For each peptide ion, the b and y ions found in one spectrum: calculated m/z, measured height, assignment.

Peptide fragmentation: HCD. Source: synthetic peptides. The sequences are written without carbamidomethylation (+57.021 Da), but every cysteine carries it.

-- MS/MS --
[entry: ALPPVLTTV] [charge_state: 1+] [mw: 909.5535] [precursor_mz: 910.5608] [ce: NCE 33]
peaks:
185.128	2.0 = b2
219.134	1.0 = y2
282.181	2.0 = b3
478.302	8.0 = b5
629.387	6.0 = y6
692.434	3.0 = b7
726.440	100.0 = y7

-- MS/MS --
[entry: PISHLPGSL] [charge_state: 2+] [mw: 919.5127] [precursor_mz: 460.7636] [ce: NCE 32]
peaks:
110.071	19.0 = imm H
132.102	68.0 = y1
211.144	13.0 = b2
218.121	2.0 = b4++
219.134	45.0 = y2
274.663	10.0 = b5++
276.155	10.0 = y3
298.176	9.0 = b3
323.190	4.0 = b6++
351.700	13.0 = b7++
373.208	100.0 = y4
395.216	10.0 = b8++
435.235	79.0 = b4
486.292	18.0 = y5
548.319	94.0 = b5
623.351	3.0 = y6
645.372	4.0 = b6
702.393	13.0 = b7
710.383	12.0 = y7
789.425	16.0 = b8
823.467	7.0 = y8

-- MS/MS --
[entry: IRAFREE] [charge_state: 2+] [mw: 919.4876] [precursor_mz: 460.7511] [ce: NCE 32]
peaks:
148.060	20.0 = y1
270.192	14.0 = b2
322.703	22.0 = b5++
387.224	21.0 = b6++
404.209	16.0 = y6++
488.298	13.0 = b4
580.273	14.0 = y4
651.310	100.0 = y5

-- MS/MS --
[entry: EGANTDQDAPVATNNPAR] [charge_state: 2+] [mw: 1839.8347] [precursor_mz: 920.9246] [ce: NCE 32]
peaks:
175.119	9.0 = y1
187.071	3.0 = b2
258.108	3.0 = b3
343.209	19.0 = y3
372.151	4.0 = b4
457.252	7.0 = y4
470.254	2.0 = y9++
473.199	3.0 = b5
571.295	11.0 = y5
588.226	4.0 = b6
672.342	20.0 = y6
716.285	2.0 = b7
743.379	27.0 = y7
831.312	3.0 = b8
842.448	5.0 = y8
939.501	100.0 = y9
1010.538	34.0 = y10
1125.565	28.0 = y11
1253.623	15.0 = y12
1368.650	15.0 = y13
1469.698	7.0 = y14
1583.741	1.0 = y15